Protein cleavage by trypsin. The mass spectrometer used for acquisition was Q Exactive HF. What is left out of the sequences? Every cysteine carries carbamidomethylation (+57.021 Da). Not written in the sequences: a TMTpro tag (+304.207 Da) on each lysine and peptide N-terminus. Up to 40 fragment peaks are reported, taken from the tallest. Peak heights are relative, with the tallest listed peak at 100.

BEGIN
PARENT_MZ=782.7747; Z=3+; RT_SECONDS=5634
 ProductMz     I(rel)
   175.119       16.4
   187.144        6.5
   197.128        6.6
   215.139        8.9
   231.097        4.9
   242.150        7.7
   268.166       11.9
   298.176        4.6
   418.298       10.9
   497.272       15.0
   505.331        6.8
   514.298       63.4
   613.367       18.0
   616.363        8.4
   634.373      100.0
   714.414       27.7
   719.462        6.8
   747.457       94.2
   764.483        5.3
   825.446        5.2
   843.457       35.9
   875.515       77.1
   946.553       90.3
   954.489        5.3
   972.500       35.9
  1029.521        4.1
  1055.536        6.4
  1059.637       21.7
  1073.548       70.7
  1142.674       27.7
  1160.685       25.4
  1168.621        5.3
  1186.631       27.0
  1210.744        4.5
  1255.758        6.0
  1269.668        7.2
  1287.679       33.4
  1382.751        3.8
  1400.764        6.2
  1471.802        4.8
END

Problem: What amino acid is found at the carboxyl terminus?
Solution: Arginine, written R.

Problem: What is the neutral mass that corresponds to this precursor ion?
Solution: With 1.00728 as the proton mass, (m/z − 1.00728) × 3 = 2345.302 Da.

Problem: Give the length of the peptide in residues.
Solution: It contains 18 residues.

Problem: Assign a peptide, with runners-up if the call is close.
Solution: LSEIQALTLTEETVPLER
Confidence: secure, 99%

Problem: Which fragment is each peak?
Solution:
y1 175.119
y4 514.298
y5 613.367
y6 714.414
y7 843.457
y8 972.500
y9 1073.548
y10 1186.631
y11 1287.679
y12 1400.764
y13 1471.802
b1 418.298
b2 505.331
b3 634.373
b4 747.457
b5 875.515
b6 946.553
b7 1059.637
b8 1160.685
y4-NH3 497.272
y7-H2O 825.446
y8-H2O 954.489
y9-H2O 1055.536
y10-H2O 1168.621
y11-H2O 1269.668
y12-H2O 1382.751
b3-H2O 616.363
b8-H2O 1142.674
b9-H2O 1255.758
a4 719.462
internal LT-CO 187.144
internal VP 197.128
internal LT 215.139
internal TE 231.097
internal IQ 242.150
internal TVP 298.176

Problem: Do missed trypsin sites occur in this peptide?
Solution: None present.

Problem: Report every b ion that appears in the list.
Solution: b1, b2, b3, b4, b5, b6, b7 and b8.